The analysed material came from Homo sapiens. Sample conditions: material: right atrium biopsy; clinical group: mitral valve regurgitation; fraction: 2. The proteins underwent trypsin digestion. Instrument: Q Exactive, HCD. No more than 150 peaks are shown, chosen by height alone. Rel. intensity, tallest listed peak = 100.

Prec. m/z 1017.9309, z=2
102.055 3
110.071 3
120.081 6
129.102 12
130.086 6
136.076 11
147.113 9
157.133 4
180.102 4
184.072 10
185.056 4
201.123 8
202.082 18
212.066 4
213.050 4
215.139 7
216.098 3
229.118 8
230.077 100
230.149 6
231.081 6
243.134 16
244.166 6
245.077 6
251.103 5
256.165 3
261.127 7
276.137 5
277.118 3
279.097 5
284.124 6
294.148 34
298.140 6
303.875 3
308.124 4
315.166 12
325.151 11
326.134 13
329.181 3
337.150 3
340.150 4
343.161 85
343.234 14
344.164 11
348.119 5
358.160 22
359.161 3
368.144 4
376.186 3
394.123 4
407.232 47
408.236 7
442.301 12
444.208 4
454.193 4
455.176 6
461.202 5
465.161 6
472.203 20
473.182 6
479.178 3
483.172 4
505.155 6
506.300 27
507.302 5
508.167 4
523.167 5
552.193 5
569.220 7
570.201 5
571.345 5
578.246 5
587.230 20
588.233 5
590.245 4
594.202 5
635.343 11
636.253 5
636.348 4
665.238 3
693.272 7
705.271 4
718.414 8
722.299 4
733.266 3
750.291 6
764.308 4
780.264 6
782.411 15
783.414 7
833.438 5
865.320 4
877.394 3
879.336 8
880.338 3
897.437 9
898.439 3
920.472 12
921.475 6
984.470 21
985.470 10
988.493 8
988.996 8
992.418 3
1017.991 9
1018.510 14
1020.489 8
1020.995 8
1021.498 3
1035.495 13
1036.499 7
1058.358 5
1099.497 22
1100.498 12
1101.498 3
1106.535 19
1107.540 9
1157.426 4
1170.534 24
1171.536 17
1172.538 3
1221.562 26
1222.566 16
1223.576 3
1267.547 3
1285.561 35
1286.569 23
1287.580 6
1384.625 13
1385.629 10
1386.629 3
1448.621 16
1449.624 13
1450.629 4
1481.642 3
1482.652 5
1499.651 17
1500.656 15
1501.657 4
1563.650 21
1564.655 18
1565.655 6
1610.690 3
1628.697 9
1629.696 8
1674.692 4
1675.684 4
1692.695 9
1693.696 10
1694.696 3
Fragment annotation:
y1 +K 147.113
y2 +M(ox) 294.148
y3 +L 407.232
y4 +V 506.300
y5 +E 635.343
y6 +F 782.411
y7 +D 897.437
y8 +S 984.470
y9 +D 1099.497
y10 +A 1170.534
y11 +D 1285.561
y12 +Y 1448.621
y13 +D 1563.650
y14 +E 1692.695
b2 +ND 230.077
b3 +L 343.161
b4 +E 472.203
b5 +D 587.230
b6 +Y 750.291
b7 +D 865.320
y1-H2O 129.102
y1-NH3 130.086
y2-CH4SO 230.149
y2-H2O 276.137
y2-NH3 277.118
y3-CH4SO 343.234
y4-CH4SO 442.301
y5-CH4SO 571.345
y6-CH4SO 718.414
y7-CH4SO 833.438
y8-CH4SO 920.472
y9-CH4SO 1035.495
y10-CH4SO 1106.535
y11-CH4SO 1221.562
y11-H2O 1267.547
y12-CH4SO 1384.625
y13-CH4SO 1499.651
y14-CH4SO 1628.697
y14-H2O 1674.692
b2-H2O 212.066
b2-NH3 213.050
b3-H2O 325.151
b3-NH3 326.134
b4-H2O 454.193
b4-NH3 455.176
b5-H2O 569.220
b5-NH3 570.201
b6-NH3 733.266
a2 202.082
a3 315.166
a4 444.208
a6 722.299
int DL-CO 201.123
int LE-CO 215.139
int DL 229.118
int LE 243.134
int ED 245.077
int DY-CO 251.103
int LM(ox) 261.127
int DY 279.097
int DLE-H2O 340.150
int DLE 358.160
int FEV 376.186
int DYD 394.123
int DYDA 465.161
int SDFE 479.178
int EDYD 523.167
imm E 102.055
imm F 120.081
imm Y 136.076
b2 iso1 231.081
b3 iso1 344.164
int DLE iso1 359.161
y3 iso1 408.236
y4 iso1 507.302
b5 iso1 588.233
y5 iso1 636.348
y6 iso1 783.414
y7 iso1 898.439
y8-CH4SO iso1 921.475
y8 iso1 985.470
y9-CH4SO iso1 1036.499
y9 iso1 1100.498
y9 iso2 1101.498
y10-CH4SO iso1 1107.540
y10 iso1 1171.536
y10 iso2 1172.538
y11-CH4SO iso1 1222.566
y11-CH4SO iso2 1223.576
y11 iso1 1286.569
y11 iso2 1287.580
y12-CH4SO iso1 1385.629
y12-CH4SO iso2 1386.629
y12 iso1 1449.624
y12 iso2 1450.629
y13-CH4SO iso1 1500.656
y13-CH4SO iso2 1501.657
y13 iso1 1564.655
y13 iso2 1565.655
y14-CH4SO iso1 1629.696
y14-H2O iso1 1675.684
y14 iso1 1693.696
y14 iso2 1694.696
What it could be: {"NDLEDYDADSDFEVLM(ox)K": 0.99}
Elemental formula: C86H127N19O36S; Theoretical neutral mass: 2033.8412 Da; Precursor mass error: +3.0 ppm; Intensity explained: 84%; Backbone bonds with an ion: 15 of 16; Organism: Homo sapiens; Measured neutral mass: 2033.847 Da; Order not fixed by the main ion series: N1-D2